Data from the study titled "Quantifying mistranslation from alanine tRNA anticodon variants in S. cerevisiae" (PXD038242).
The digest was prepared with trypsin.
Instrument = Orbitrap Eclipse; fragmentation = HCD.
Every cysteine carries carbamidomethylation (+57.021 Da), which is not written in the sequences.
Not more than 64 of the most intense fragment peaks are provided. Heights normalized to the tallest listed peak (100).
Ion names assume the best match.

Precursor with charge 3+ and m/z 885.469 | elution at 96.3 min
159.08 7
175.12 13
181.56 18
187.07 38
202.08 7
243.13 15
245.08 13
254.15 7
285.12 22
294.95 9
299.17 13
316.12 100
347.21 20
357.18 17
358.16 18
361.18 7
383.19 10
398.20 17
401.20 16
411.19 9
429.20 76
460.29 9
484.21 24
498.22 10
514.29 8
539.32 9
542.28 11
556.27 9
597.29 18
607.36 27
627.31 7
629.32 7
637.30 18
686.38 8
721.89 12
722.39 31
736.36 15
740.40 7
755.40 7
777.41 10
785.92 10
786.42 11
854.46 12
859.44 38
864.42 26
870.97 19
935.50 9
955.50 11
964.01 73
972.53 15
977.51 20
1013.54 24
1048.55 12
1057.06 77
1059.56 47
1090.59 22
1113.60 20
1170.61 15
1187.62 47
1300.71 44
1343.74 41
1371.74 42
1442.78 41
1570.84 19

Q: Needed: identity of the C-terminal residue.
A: R = arginine.

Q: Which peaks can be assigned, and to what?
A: 175.12 = y1; 347.21 = y3; 460.29 = y4; 607.36 = y5; 722.39 = y6; 859.44 = y7; 972.53 = y8; 1059.56 = y9; 1187.62 = y10; 1300.71 = y11; 1371.74 = y12; 686.38 = y12 2+; 1442.78 = y13; 721.89 = y13 2+; 1570.84 = y14; 785.92 = y14 2+; 870.97 = y15 2+; 935.50 = y16 2+; 964.01 = y17 2+; 1013.54 = y18 2+; 1057.06 = y19 2+; 1113.60 = y20 2+; 187.07 = b2; 316.12 = b3; 429.20 = b4; 542.28 = b5; 629.32 = b6; 955.50 = y8-NH3; 777.41 = y14-NH3 2+; 1048.55 = y19-NH3 2+; 411.19 = b4-H2O; 159.08 = a2; 401.20 = a4; 514.29 = a5; 243.13 = internal EL; 245.08 = internal DE; 299.17 = internal K(+42.01)Q; 357.18 = internal GEK(+42.01); 358.16 = internal DEL; 786.42 = y14 2+ 13C

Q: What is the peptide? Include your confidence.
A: ADELISVGEK(+42.01)QAALQSLHDFITAR, probability 99%

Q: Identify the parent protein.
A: Eukaryotic translation initiation factor 3 subunit A (RPG1, P38249), residues 15 to 38.

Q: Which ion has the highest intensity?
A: m/z 316.12 = b3; the first 3 residues (ADE), charge 1+.

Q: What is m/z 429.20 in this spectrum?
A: m/z 429.20 corresponds to b4, i.e. the first 4 residues (ADEL), charge 1+.